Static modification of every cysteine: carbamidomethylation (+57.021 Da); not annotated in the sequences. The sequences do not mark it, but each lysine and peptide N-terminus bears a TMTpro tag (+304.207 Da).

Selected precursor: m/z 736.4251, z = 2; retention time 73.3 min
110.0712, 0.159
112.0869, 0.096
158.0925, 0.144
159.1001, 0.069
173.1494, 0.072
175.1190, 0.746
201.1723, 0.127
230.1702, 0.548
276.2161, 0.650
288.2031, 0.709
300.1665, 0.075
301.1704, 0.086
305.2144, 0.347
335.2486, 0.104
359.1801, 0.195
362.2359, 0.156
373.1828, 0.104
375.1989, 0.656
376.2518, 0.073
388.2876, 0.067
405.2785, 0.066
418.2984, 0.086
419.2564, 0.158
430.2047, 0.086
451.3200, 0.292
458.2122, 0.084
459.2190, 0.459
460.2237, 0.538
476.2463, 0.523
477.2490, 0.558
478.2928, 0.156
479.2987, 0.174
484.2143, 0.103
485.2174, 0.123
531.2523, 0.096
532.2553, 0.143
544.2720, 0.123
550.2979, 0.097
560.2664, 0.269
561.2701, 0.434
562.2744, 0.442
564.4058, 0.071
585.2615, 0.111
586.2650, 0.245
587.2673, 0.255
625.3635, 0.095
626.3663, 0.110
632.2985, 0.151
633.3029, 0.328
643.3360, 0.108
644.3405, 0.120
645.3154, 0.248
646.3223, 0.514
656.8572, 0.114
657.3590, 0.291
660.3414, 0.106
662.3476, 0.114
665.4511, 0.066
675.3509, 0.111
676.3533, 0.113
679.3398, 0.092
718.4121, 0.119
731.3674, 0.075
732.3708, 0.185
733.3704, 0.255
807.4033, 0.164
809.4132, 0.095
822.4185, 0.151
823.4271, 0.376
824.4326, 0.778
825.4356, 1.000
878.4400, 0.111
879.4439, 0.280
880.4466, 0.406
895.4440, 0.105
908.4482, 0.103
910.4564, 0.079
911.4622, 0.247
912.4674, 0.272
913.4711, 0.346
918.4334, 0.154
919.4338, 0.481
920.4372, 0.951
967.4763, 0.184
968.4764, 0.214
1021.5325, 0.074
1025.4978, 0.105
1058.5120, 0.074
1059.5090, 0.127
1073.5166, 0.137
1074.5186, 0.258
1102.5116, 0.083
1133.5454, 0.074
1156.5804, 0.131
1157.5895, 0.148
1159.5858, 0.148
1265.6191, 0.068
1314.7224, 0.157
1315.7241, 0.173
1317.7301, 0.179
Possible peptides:
1) NMEQTIK (prob. 90%)
Modifications: only the fixed ones
Theoretical neutral mass: 1470.8361 Da
Explained intensity: 8%
Bond coverage: 6 of 6
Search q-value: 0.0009
Precursor neutral mass: 1470.836 Da
Annotated peaks: 305.2144 = intact tag; 419.2564 = b1; 451.3200 = y1; 550.2979 = b2; 564.4058 = y2; 665.4511 = y3; 679.3398 = b3; 807.4033 = b4; 880.4466 = a5; 908.4482 = b5; 1021.5325 = b6

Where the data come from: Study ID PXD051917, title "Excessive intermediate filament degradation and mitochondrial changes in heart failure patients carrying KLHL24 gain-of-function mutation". The sample derives from Homo sapiens. Protease for the digest: trypsin. Mass spectrometer: Orbitrap Exploris 480. Fragmentation method: HCD.